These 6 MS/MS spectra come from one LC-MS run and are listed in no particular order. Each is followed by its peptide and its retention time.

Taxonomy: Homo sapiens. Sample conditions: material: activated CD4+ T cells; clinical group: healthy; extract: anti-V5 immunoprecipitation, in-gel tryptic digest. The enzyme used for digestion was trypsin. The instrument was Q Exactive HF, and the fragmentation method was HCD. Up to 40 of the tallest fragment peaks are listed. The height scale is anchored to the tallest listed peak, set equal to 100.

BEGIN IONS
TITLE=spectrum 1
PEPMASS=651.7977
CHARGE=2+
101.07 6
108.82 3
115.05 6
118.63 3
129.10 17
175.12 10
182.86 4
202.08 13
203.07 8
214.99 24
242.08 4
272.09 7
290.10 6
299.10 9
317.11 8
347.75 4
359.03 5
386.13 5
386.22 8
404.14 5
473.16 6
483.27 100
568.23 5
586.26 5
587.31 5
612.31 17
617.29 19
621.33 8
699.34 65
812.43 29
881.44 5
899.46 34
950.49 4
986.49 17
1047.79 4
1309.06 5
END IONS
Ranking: {"GGSDSSLSEPGPGR": "99%"}
Peak annotations: y1 +R (175.12); y4 +GPG (386.22); y5 +P (483.27); y6 +E (612.31); y7 +S (699.34); y8 +L (812.43); y9 +S (899.46); y10 +S (986.49); b2 +GG (115.05); b3 +S (202.08); b4 +D (317.11); b5 +S (404.14); y9-H2O (881.44); b4-H2O (299.10); b5-H2O (386.13); b6-H2O (473.16); SD internal (203.07); SDS-H2O internal (272.09); SDS internal (290.10)
tR = 28.1 min

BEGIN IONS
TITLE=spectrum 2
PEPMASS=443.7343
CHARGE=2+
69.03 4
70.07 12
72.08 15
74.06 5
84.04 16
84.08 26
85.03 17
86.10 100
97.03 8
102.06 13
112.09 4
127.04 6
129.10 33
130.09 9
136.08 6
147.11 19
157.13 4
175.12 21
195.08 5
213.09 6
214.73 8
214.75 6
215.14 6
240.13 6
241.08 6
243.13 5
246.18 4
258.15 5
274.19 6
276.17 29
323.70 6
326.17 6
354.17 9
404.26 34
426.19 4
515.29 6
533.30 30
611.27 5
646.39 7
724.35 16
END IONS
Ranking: {"[-17.0265]-QELEKTR": "98%"}
Peak annotations: y1 +R (175.12); y2 +T (276.17); y3 +K (404.26); y4 +E (533.30); y5 +L (646.39); y5++ (323.70); b2 +[-17.0265]-QE (241.08); b3 +L (354.17); y4-H2O (515.29); y4-H2O++ (258.15); a1 (84.04); a2 (213.09); a3 (326.17); EL-CO internal (215.14); EL internal (243.13); T immonium (74.06); K-NH3 immonium (84.08); L/I immonium (86.10); E immonium (102.06); R-NH3 immonium (112.09)
tR = 24.9 min

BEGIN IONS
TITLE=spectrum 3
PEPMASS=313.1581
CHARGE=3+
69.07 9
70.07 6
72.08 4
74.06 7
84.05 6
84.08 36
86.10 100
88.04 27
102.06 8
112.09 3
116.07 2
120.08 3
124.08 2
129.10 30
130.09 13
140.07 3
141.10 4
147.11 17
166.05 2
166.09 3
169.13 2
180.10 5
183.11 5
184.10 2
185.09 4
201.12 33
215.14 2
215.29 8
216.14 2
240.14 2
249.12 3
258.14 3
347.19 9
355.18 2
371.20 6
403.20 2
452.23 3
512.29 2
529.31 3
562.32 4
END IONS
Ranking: {"DLM[+15.9949]SKAEK": "85%"}
Peak annotations: y1 +K (147.11); y1++ (74.06); y3 +AE (347.19); y5 +SK (562.32); y6++ +M[+15.9949] (355.18); y1-H2O (129.10); y1-NH3 (130.09); y2-H2O (258.14); a1 (88.04); a2 (201.12); SK internal (216.14); E-H2O immonium (84.05); K-NH3 immonium (84.08); L/I immonium (86.10); E immonium (102.06)
tR = 15.5 min

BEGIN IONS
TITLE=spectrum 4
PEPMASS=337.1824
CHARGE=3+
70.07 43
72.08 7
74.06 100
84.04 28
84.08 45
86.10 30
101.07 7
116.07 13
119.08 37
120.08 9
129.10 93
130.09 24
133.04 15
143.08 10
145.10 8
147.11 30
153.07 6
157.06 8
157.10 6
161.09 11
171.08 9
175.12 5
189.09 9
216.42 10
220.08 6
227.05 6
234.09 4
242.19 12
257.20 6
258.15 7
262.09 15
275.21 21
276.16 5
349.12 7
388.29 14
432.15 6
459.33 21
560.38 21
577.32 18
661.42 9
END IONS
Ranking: {"TC[+57.0215]STTALKK": "99%"}
Peak annotations: y1 +K (147.11); y1++ (74.06); y2 +K (275.21); y3 +L (388.29); y4 +A (459.33); y5 +T (560.38); y6 +T (661.42); b2 +TC[+57.0215] (262.09); b3 +S (349.12); y1-H2O (129.10); y1-NH3 (130.09); y2-H2O (257.20); b4-H2O (432.15); a2 (234.09); ST-CO internal (161.09); ST-H2O internal (171.08); ST internal (189.09); LK internal (242.19); K-NH3 immonium (84.08); L/I immonium (86.10); C(cam) immonium (133.04)
tR = 15.8 min

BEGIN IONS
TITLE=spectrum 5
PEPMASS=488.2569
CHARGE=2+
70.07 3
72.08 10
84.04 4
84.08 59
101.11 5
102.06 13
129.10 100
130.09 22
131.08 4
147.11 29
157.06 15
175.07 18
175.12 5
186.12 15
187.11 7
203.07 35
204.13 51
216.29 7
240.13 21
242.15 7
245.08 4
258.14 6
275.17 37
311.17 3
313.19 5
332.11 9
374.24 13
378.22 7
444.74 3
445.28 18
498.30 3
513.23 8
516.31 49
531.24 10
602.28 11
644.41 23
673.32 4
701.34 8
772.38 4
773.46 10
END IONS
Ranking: {"SDEKAAVAGK": "99%"}
Peak annotations: y1 +K (147.11); y2 +G (204.13); y3 +A (275.17); y4 +V (374.24); y5 +A (445.28); y6 +A (516.31); y7 +K (644.41); y8 +E (773.46); y9++ +D (444.74); b2 +SD (203.07); b3 +E (332.11); b5 +KA (531.24); b6 +A (602.28); b7 +V (701.34); b8 +A (772.38); y1-H2O (129.10); y1-NH3 (130.09); y2-H2O (186.12); y2-NH3 (187.11); y3-NH3 (258.14); y8-H2O++ (378.22); b5-H2O (513.23); a2 (175.07); AAV internal (242.15); DE internal (245.08); AAVA internal (313.19); V immonium (72.08); E-H2O immonium (84.04); K-NH3 immonium (84.08); K immonium (101.11); E immonium (102.06)
tR = 14.0 min

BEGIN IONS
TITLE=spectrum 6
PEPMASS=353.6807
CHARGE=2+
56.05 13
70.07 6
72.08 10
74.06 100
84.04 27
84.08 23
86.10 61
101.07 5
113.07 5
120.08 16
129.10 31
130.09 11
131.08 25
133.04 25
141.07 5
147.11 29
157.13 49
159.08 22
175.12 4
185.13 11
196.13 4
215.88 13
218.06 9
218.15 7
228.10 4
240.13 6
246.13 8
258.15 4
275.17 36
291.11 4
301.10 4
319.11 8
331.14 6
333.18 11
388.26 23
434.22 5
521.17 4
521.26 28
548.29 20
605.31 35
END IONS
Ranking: {"TGC[+57.0215]IGAK": "99%"}
Peak annotations: y1 +K (147.11); y2 +A (218.15); y3 +G (275.17); y4 +I (388.26); y5 +C[+57.0215] (548.29); y6 +G (605.31); b2 +TG (159.08); b3 +C[+57.0215] (319.11); y1-H2O (129.10); y1-NH3 (130.09); y3-NH3 (258.15); b2-H2O (141.07); b3-H2O (301.10); a1 (74.06); a2 (131.08); a3 (291.11); GC[+57.0215] internal (218.06); GC[+57.0215]I internal (331.14); K-NH3 immonium (84.08); L/I immonium (86.10); C(cam) immonium (133.04)
tR = 15.8 min